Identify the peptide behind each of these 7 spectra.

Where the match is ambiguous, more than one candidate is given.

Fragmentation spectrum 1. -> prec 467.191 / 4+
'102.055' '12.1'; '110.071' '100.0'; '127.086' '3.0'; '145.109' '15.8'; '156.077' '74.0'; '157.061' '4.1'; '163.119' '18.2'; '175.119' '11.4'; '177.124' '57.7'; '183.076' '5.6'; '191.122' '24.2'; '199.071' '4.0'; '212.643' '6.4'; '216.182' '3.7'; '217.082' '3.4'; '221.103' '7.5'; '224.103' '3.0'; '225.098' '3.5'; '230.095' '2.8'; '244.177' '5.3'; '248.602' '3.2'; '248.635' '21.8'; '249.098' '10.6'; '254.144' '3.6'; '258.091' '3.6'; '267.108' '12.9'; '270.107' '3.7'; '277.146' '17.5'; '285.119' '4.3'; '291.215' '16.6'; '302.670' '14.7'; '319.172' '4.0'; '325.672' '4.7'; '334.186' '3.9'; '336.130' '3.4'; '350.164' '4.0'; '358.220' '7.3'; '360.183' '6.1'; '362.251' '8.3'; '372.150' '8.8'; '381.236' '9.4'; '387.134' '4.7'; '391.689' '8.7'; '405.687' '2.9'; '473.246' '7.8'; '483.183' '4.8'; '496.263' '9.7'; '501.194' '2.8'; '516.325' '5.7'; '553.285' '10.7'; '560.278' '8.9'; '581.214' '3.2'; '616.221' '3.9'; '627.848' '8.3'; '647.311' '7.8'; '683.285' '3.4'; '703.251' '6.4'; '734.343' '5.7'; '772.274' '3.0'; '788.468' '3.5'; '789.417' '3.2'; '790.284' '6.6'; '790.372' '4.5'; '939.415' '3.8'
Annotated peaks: 156.077 is y1, 285.119 is y2, 372.150 is y3, 501.194 is y4, 616.221 is y5, 703.251 is y6, 790.284 is y7, 244.177 is b1, 381.236 is b2, 191.122 is b2 2+, 496.263 is b3, 248.635 is b3 2+, 553.285 is b4, 277.146 is b4 2+, 325.672 is b5 2+, 405.687 is b6 2+, 939.415 is b7, 683.285 is b11 2+, 267.108 is y2-H2O, 483.183 is y4-H2O, 772.274 is y7-H2O, 216.182 is a1, 199.071 is int ES-H2O, 217.082 is int ES, 225.098 is int HS, 230.095 is int PC(+57.02)-CO, 258.091 is int PC(+57.02), 270.107 is int DGP, 387.134 is int PC(+57.02)E, 102.055 is Imm-E, 110.071 is Imm-H, 145.109 is intact tag
Sequence: (+144.10)-VHDGPC(+57.02)EHSSDESEH
Confidence in the match: 0.99
Competing matches: none
Chemical formula: C71[13C]3H108N23[15N]O31S; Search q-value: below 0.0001

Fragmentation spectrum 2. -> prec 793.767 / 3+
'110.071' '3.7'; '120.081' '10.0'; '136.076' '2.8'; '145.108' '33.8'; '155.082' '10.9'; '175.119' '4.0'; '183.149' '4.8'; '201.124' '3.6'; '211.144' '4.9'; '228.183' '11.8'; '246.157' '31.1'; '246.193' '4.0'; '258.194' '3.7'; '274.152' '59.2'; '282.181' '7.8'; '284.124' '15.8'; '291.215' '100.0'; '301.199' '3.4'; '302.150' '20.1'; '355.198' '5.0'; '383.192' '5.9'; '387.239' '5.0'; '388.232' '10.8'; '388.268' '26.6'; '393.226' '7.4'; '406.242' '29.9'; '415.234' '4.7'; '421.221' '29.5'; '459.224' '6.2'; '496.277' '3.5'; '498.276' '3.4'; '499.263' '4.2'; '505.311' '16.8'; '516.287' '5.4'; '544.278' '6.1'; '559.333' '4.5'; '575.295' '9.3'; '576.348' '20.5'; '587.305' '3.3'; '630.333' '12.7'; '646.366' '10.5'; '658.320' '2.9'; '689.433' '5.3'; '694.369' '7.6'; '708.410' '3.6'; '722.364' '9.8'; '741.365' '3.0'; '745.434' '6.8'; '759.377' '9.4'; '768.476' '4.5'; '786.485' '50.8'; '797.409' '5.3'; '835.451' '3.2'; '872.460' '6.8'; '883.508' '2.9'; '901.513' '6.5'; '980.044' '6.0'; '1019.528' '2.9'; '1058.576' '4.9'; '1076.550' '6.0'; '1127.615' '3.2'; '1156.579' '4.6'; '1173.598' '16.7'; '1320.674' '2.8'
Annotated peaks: 291.215 is y1, 406.242 is y2, 505.311 is y3, 576.348 is y4, 689.433 is y5, 786.485 is y6, 901.513 is y7, 708.410 is y10 2+, 980.044 is y15 2+, 274.152 is b1, 421.221 is b2, 575.295 is b4, 722.364 is b5, 835.451 is b6, 797.409 is b11 2+, 388.232 is y2-H2O, 768.476 is y6-H2O, 883.508 is y7-H2O, 246.157 is a1, 393.226 is a2, 694.369 is a5, 155.082 is int PG, 183.149 is int PL-CO, 211.144 is int PL, 282.181 is int PLA, 302.150 is int FPG, 415.234 is int PGFL, 496.277 is int PLAVD, 516.287 is int QK(+144.10)D, 544.278 is int PGFLE, 630.333 is int NQK(+144.10)D, 658.320 is int PGFLEN, 120.081 is Imm-F, 145.108 is intact tag
Sequence: (+144.10)-EFPGFLENQK(+144.10)DPLAVDK(+144.10)
Confidence in the match: 0.99
Competing matches: none
Chemical formula: C101[13C]9H171N24[15N]3O31; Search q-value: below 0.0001

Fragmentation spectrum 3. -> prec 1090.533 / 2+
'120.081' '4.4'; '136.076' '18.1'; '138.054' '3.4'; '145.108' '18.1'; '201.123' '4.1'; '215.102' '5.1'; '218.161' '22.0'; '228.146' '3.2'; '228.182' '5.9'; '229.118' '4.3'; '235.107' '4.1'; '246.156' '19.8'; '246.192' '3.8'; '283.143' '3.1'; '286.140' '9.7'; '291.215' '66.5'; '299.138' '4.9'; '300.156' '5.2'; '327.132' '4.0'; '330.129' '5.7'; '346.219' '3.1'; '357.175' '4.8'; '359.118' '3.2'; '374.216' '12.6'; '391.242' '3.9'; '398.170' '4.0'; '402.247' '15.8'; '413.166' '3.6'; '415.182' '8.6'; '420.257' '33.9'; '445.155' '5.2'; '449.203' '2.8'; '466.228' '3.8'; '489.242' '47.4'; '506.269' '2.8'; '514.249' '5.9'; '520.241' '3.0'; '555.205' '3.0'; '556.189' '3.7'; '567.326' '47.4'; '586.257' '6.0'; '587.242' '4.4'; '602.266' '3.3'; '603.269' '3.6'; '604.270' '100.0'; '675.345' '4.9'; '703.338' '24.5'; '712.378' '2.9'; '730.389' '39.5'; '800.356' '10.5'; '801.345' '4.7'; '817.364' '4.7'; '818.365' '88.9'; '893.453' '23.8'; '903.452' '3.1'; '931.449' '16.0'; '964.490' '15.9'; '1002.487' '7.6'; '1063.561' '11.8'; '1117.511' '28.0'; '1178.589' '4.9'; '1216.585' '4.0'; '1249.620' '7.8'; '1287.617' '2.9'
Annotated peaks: 291.215 is y1, 420.257 is y2, 567.326 is y3, 730.389 is y4, 893.453 is y5, 964.490 is y6, 1063.561 is y7, 1178.589 is y8, 1249.620 is y9, 246.156 is b1, 374.216 is b2, 489.242 is b3, 604.270 is b4, 703.338 is b5, 818.365 is b6, 931.449 is b7, 1002.487 is b8, 1117.511 is b9, 1216.585 is b10, 1287.617 is b11, 402.247 is y2-H2O, 712.378 is y4-H2O, 586.257 is b4-H2O, 587.242 is b4-NH3, 800.356 is b6-H2O, 801.345 is b6-NH3, 218.161 is a1, 346.219 is a2, 675.345 is a5, 903.452 is a7, 201.123 is int DI-CO, 215.102 is int DV, 229.118 is int DI, 235.107 is int AY, 286.140 is int ADV, 299.138 is int YY-CO, 300.156 is int DIA, 327.132 is int YY, 330.129 is int DDV, 357.175 is int ADVA, 359.118 is int QDD, 398.170 is int AYY, 415.182 is int DIAD, 445.155 is int DDVD, 449.203 is int DVAY, 120.081 is Imm-F, 136.076 is Imm-Y, 145.108 is intact tag
Sequence: (+144.10)-TQDDVDIADVAYYFEK(+144.10)
Confidence in the match: 0.99
Competing matches: none
Chemical formula: C93[13C]6H146N20[15N]2O33; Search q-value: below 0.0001

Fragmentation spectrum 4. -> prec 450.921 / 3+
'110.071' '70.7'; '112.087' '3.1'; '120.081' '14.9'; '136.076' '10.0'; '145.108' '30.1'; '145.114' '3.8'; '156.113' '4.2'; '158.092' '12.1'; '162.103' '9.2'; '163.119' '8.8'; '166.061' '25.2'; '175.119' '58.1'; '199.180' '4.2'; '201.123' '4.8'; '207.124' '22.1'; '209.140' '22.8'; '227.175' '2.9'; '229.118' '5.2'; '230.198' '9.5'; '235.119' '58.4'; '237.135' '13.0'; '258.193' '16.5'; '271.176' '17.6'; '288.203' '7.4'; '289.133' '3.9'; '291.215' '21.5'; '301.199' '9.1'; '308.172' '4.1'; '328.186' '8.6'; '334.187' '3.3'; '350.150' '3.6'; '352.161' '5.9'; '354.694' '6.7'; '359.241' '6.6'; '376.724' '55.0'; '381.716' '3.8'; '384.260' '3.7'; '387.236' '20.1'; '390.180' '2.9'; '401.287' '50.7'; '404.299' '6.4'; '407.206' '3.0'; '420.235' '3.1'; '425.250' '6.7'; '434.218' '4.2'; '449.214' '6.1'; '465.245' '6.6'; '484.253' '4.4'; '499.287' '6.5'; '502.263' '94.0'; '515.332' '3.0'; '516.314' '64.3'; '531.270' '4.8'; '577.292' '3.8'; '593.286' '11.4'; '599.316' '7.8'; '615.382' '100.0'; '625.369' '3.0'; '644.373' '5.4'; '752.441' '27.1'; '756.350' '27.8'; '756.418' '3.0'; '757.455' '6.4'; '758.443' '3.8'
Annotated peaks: 175.119 is y1, 288.203 is y2, 401.287 is y3, 516.314 is y4, 615.382 is y5, 752.441 is y6, 376.724 is y6 2+, 425.250 is y7 2+, 258.193 is b1, 387.236 is b2, 502.263 is b3, 599.316 is b4, 158.092 is y1-NH3, 271.176 is y2-NH3, 384.260 is y3-NH3, 499.287 is y4-NH3, 484.253 is b3-H2O, 230.198 is a1, 359.241 is a2, 199.180 is int II-CO, 201.123 is int DI-CO, 207.124 is int PH-CO, 209.140 is int HV-CO, 227.175 is int II, 229.118 is int DI, 235.119 is int PH, 237.135 is int HV, 328.186 is int VDI, 334.187 is int PHV, 352.161 is int HVD, 449.214 is int DPHV, 465.245 is int HVDI, 110.071 is Imm-H, 112.087 is Imm-R-NH3, 145.108 is intact tag
Sequence: (+144.10)-LEDPHVDIIR
Confidence in the match: 0.99
Competing matches: none
Chemical formula: C57[13C]3H99N16[15N]O18; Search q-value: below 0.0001

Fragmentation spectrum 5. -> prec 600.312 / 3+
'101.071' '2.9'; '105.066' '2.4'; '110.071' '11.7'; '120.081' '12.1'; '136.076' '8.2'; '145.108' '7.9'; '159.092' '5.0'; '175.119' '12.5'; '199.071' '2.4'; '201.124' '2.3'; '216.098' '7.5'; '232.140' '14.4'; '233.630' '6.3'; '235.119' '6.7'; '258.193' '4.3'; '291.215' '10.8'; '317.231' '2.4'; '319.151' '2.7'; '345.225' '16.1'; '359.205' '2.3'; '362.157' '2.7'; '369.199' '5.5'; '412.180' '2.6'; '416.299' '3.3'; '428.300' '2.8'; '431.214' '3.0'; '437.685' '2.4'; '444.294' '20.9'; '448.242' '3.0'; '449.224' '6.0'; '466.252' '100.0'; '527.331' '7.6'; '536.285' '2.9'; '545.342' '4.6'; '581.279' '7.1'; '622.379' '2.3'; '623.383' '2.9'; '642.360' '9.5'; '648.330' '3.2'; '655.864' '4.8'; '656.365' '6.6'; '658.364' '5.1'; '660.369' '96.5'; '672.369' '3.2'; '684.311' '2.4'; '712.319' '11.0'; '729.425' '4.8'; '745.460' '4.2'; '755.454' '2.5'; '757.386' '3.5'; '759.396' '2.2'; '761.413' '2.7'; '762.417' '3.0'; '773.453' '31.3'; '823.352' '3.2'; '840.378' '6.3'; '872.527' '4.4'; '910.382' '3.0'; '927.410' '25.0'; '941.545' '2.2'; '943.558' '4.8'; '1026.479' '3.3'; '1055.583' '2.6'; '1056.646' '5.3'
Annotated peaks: 175.119 is y1, 369.199 is y3, 466.252 is y4, 233.630 is y4 2+, 581.279 is y5, 712.319 is y6, 840.378 is y7, 927.410 is y8, 1026.479 is y9, 232.140 is b1, 345.225 is b2, 444.294 is b3, 545.342 is b4, 660.369 is b5, 773.453 is b6, 872.527 is b7, 448.242 is y4-H2O, 449.224 is y4-NH3, 823.352 is y7-NH3, 412.180 is y7-NH3 2+, 910.382 is y8-NH3, 527.331 is b4-H2O, 642.360 is b5-H2O, 941.545 is b8-H2O, 317.231 is a2, 416.299 is a3, 745.460 is a6, 201.124 is int VT, 216.098 is int SQ, 235.119 is int PH, 101.071 is Imm-Q, 110.071 is Imm-H, 145.108 is intact tag
Sequence: (+144.10)-SIVTDLVSQMDPHGR
Confidence in the match: 0.99
Competing matches: none
Chemical formula: C73[13C]3H127N22[15N]O25S; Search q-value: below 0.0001

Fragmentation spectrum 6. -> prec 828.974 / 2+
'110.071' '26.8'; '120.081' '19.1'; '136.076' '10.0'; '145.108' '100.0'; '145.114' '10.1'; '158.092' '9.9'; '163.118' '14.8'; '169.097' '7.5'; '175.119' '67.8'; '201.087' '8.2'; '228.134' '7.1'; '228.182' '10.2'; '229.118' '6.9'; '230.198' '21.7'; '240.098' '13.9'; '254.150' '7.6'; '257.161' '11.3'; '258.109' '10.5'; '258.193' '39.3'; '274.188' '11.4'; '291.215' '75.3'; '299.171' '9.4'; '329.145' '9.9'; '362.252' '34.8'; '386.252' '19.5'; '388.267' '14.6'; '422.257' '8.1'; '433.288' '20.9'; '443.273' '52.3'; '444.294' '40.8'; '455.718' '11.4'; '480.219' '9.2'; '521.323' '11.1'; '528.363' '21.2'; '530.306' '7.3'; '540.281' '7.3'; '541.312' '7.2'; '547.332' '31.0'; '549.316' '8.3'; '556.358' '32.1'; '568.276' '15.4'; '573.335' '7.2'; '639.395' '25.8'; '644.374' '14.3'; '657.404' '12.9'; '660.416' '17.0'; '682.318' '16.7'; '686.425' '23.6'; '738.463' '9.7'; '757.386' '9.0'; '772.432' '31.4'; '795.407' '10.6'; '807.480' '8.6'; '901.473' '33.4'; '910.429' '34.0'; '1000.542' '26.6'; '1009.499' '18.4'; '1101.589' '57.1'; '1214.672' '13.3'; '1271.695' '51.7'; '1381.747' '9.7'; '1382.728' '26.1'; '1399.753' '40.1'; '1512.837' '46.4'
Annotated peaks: 175.119 is y1, 274.188 is y2, 444.294 is y4, 573.335 is y5, 644.374 is y6, 772.432 is y7, 901.473 is y8, 1000.542 is y9, 1101.589 is y10, 1214.672 is y11, 1271.695 is y12, 1399.753 is y13, 258.193 is b1, 386.252 is b2, 443.273 is b3, 556.358 is b4, 657.404 is b5, 158.092 is y1-NH3, 257.161 is y2-NH3, 1381.747 is y13-H2O, 1382.728 is y13-NH3, 639.395 is b5-H2O, 738.463 is b6-H2O, 230.198 is a1, 528.363 is a4, 201.087 is int AE, 229.118 is int VE, 240.098 is int EQ-H2O, 258.109 is int EQ, 299.171 is int QGL, 329.145 is int EQA, 145.108 is intact tag
Sequence: (+144.10)-IQGLTVEQAEAVVR
Confidence in the match: 0.99
Competing matches: none
Chemical formula: C69[13C]3H125N20[15N]O23; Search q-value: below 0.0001

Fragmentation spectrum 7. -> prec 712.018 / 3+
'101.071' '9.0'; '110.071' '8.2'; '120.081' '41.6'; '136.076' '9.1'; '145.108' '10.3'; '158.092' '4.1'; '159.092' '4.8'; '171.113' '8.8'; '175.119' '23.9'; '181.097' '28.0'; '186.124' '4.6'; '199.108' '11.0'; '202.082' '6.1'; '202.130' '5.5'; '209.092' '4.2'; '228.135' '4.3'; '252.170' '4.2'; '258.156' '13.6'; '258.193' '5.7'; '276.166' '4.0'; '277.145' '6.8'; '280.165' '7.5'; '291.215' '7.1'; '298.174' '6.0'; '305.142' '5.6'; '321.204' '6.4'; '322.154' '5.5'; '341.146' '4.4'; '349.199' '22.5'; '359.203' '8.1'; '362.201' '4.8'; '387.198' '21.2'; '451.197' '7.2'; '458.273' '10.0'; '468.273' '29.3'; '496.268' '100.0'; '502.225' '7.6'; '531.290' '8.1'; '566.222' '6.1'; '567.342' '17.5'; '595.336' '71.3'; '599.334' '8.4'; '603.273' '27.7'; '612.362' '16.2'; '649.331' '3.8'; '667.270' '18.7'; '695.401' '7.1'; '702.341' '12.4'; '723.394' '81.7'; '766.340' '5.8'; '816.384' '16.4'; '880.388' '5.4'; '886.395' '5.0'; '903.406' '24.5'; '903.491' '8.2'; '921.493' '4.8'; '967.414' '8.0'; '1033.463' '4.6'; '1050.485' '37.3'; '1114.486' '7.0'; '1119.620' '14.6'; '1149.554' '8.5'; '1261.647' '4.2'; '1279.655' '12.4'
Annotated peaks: 175.119 is y1, 322.154 is y2, 451.197 is y3, 566.222 is y4, 667.270 is y5, 766.340 is y6, 880.388 is y7, 967.414 is y8, 1114.486 is y9, 202.130 is b1, 349.199 is b2, 496.268 is b3, 595.336 is b4, 723.394 is b5, 921.493 is b7, 158.092 is y1-NH3, 258.156 is y2-CH4SO, 387.198 is y3-CH4SO, 502.225 is y4-CH4SO, 603.273 is y5-CH4SO, 702.341 is y6-CH4SO, 816.384 is y7-CH4SO, 1050.485 is y9-CH4SO, 1149.554 is y10-CH4SO, 903.491 is b7-H2O, 321.204 is a2, 468.273 is a3, 567.342 is a4, 695.401 is a5, 171.113 is int PT-CO, 181.097 is int PT-H2O, 199.108 is int PT, 202.082 is int SN, 228.135 is int VQ, 280.165 is int PTV-H2O, 298.174 is int PTV, 101.071 is Imm-Q, 120.081 is Imm-F, 145.108 is intact tag
Sequence: (+144.10)-GFFVQPTVFSNVTDEM(+15.99)R
Confidence in the match: 0.99
Competing matches: none
Chemical formula: C93[13C]3H144N23[15N]O29S; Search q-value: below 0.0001

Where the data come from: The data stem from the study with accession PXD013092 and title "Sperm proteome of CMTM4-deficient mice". Sample from Mus musculus. Protein digestion was performed with trypsin. The instrument was Q Exactive.